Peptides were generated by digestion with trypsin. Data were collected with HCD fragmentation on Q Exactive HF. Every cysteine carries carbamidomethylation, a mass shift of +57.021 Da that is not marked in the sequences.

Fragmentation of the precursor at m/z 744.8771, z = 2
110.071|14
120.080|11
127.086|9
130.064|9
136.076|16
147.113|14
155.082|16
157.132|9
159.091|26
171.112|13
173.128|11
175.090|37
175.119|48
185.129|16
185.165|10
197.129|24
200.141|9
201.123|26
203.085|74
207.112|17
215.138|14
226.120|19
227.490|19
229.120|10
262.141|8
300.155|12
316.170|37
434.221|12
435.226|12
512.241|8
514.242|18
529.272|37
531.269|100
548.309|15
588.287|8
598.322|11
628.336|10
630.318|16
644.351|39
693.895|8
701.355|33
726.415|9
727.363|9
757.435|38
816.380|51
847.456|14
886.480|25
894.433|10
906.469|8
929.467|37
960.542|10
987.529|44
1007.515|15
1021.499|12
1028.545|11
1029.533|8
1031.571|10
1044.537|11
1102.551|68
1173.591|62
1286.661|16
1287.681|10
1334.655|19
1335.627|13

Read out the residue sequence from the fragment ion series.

The 2+ precursor ion, m/z 744.8771, has neutral mass 1487.740 Da.

Take water plus a proton (19.018) as the start and read the y series from the C-terminus:
y1 175.119: +156.101 = R
y3 434.221: +259.102 = a gap that could be C(+57.02) + V, or M + Q
y4 531.269: +97.048 = P
y5 644.351: +113.082 = L/I
y6 757.435: +113.084 = L/I
y7 886.480: +129.045 = E
y8 987.529: +101.049 = T
y9 1102.551: +115.022 = D
y10 1173.591: +71.040 = A
y11 1286.661: +113.070 = L/I
Step from the final y ion to the whole peptide (MH+): 202.09 = a gap that could be A + M, or T + T

From the N-terminus, the b series, with one proton (1.007) as its origin:
b2 203.085: +202.078 = a gap that could be A + M, or D + S, or T + T
b3 316.170: +113.085 = L/I

The steps fix <gap 202.078>LADTELLP<gap 259.102>R, where a mass stands for residues that they leave open. Any L could be I.

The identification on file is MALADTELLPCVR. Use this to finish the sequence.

MA weighs 202.078, for the gap of 202.078.
C[Carbamidomethyl]V weighs 259.099, for the gap of 259.102.
Its calculated mass is 1487.748 Da, and the precursor gives 1487.740.

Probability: 99%
Peak assignments:
- y4, 531.269
- b2, 203.085
- y9, 1102.551
- y10, 1173.591
- y1, 175.119
- y8, 987.529
- y5, 644.351
- y6, 757.435
- a2, 175.090
- b3, 316.170
- y7, 886.480
- y4-NH3, 514.242
- y11, 1286.661
- int AL, 185.129
- y7-NH3++, 435.226
- int LAD, 300.155
- y3, 434.221
- int AL-CO, 157.132
Further peaks fit a co-eluting peptide: SDLGPSYNGWQVLDATPQER (3+, m/z 745.02): y4 529.272, y5 630.318, y6 701.355, y7 816.380, y8 929.467